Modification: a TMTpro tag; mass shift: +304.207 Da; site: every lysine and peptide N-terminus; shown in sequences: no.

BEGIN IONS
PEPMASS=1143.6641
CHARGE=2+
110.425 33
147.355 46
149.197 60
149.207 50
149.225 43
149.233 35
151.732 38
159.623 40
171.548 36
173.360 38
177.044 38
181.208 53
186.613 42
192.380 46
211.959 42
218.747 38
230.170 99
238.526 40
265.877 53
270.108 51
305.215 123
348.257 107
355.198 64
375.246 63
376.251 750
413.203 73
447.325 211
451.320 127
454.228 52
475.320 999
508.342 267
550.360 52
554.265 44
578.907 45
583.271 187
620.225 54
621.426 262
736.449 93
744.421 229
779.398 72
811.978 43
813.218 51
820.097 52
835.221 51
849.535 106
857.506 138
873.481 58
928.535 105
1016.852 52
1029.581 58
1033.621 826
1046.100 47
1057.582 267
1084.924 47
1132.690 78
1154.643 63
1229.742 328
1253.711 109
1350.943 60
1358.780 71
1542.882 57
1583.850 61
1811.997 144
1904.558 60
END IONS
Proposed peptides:
- AVPGDLAEPVPSLDLGK 0.99
Modifications: only the fixed ones | Theoretical neutral mass: 2285.3128 Da | Mass error: +0.4 ppm | Matched intensity: 75% | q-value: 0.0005 | Protein's organism: Mus musculus | Peptide ends: one end was not made by the enzyme | Residues the ladder does not order: P3-D5, P11-S12
Peaks accounted for:
ion	m/z
internal PGD	270.108
whole tag	305.215
a1	348.257
b1	376.251
internal PSLD	413.203
a2	447.325
y1	451.320
internal PGDLA	454.228
b2	475.320
y2	508.342
internal PGDLAE	583.271
y3	621.426
y4	736.449
b5	744.421
y5	849.535
b6	857.506
b7	928.535
y7	1033.621
b8	1057.582
y8	1132.690
b9	1154.643
y9	1229.742
b10	1253.711
y10	1358.780
y15	1811.997

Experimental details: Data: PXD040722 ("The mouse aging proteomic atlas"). The biological source of the sample is Mus musculus. Conditions of this sample: strain: C57BL/6J; genotype: wild type; mixed in run: ages 6, 15, 24 and 30 months. The enzyme used for digestion was trypsin. The peptides were measured on Orbitrap Fusion Lumos.